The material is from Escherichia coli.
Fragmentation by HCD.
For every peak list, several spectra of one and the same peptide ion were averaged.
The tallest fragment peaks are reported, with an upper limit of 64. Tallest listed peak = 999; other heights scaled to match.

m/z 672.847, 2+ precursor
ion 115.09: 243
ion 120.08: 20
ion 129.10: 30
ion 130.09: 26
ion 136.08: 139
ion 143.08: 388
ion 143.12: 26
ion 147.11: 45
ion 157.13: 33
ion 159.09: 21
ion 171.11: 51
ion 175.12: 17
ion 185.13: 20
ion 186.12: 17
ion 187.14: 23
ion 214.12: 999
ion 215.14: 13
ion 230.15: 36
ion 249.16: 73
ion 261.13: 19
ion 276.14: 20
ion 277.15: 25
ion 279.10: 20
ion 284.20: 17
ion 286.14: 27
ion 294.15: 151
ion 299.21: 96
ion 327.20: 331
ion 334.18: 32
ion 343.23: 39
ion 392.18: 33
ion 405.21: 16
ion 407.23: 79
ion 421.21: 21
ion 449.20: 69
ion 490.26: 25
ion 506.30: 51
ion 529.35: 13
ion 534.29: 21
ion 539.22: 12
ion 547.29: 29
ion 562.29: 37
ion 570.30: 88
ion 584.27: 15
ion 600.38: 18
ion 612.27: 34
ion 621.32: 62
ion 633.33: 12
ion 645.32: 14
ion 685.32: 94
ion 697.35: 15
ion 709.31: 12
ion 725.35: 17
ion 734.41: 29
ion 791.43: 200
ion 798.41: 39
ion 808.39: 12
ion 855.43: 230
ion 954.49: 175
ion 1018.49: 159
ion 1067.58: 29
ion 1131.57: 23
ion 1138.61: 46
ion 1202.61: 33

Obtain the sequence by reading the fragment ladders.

With a charge of 2+, the precursor at m/z 672.847 amounts to 1343.679 Da as a neutral molecule.

Beginning at water plus a proton (19.018), read the y ions from the C-terminus:
y1 147.11: +128.09 = K
y2 294.15: +147.04 = M(+15.99)
y3 407.23: +113.08 = L/I
y4 570.30: +163.07 = Y
y5 685.32: +115.02 = D
y6 798.41: +113.09 = L/I
y7 855.43: +57.02 = G
y8 1018.49: +163.06 = Y
y9 1131.57: +113.08 = L/I
y10 1202.61: +71.04 = A
Between the last y ion and the whole peptide (MH+): 142.08 = maybe A + A

Reading the b ions from the N-terminus, with a proton (1.007) as the start:
b ion 143.08: +142.07 = maybe A + A
b ion 214.12: +71.04 = A
b ion 327.20: +113.08 = L/I
b ion 490.26: +163.06 = Y
b ion 547.29: +57.03 = G

These singly charged ions give only part of the sequence: [gap 142.07]ALYGLDYLM(ox)K. Any L could be I.

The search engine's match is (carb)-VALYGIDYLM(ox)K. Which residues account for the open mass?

(carb)-V accounts for the 142.07 gap (calc. 142.074).
Whole peptide: calculated 1343.680 Da, measured 1343.679.

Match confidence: almost certain, 99%
Fragment assignments: 115.09 = a1 | 129.10 = y1-18 | 130.09 = y1-17 | 136.08 = imm(Y) | 143.08 = b1 | 143.12 = int GI-28 | 147.11 = y1 | 157.13 = int AL-28 | 171.11 = int GI | 185.13 = int AL | 186.12 = a2 | 214.12 = b2 | 230.15 = y2-64 | 249.16 = int LY-28 | 261.13 = int LM(ox) | 276.14 = y2-18 | 277.15 = int LY | 279.10 = int DY | 286.14 = int GID | 294.15 = y2 | 299.21 = a3 | 327.20 = b3 | 334.18 = int LYG | 343.23 = y3-64 | 392.18 = int IDY | 405.21 = int ALYG | 407.23 = y3 | 449.20 = int YGID | 490.26 = b4 | 506.30 = y4-64 | 539.22 = int DYLM(ox) | 547.29 = b5 | 570.30 = y4 | 621.32 = y5-64 | 685.32 = y5 | 734.41 = y6-64 | 791.43 = y7-64 | 798.41 = y6 | 855.43 = y7 | 954.49 = y8-64 | 1018.49 = y8 | 1067.58 = y9-64 | 1131.57 = y9 | 1138.61 = y10-64 | 1202.61 = y10